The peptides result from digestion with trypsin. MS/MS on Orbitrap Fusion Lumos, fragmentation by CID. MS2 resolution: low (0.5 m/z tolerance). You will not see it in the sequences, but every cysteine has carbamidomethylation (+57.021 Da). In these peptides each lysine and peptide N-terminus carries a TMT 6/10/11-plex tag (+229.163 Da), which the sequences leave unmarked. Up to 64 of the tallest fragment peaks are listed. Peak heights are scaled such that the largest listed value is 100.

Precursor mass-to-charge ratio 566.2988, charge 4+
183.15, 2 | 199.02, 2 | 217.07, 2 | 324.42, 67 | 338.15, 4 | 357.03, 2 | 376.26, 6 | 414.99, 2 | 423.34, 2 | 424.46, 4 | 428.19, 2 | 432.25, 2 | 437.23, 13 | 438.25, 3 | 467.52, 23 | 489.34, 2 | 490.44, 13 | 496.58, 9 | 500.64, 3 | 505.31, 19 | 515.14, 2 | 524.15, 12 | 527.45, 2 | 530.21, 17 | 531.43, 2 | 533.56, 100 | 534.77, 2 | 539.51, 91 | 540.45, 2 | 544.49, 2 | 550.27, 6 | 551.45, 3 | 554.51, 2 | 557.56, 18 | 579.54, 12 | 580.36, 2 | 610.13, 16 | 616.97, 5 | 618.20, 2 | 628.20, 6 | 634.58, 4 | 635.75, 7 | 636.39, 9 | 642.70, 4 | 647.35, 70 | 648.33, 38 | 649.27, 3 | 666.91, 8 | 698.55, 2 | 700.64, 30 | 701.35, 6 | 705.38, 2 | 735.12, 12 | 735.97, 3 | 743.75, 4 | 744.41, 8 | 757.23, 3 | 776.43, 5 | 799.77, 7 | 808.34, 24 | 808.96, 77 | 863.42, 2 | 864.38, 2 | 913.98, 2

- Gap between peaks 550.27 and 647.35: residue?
  Spacing 97.08 -> proline (P), residue mass 97.05.

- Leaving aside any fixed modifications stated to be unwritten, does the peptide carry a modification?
  Modifications to report: none.

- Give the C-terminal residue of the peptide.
  Arginine (R)

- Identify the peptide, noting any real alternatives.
  YRHDENILESEPIVYR
Match probability: 99%
Other possibilities: -

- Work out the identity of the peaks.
  * 324.42 = y5++
* 338.15 = y2
* 432.25 = y7++
* 437.23 = y3
* 438.25 = y3 isotope
* 467.52 = b9+++
* 496.58 = b10+++ or y8++
* 539.51 = b11+++
* 550.27 = y4
* 551.45 = y4 isotope
* 579.54 = b7++
* 610.13 = y10++
* 635.75 = b8++
* 647.35 = y5
* 648.33 = y5 isotope
* 666.91 = y11++
* 700.64 = b9++
* 735.12 = b10-H2O++
* 776.43 = y6
* 808.34 = b11++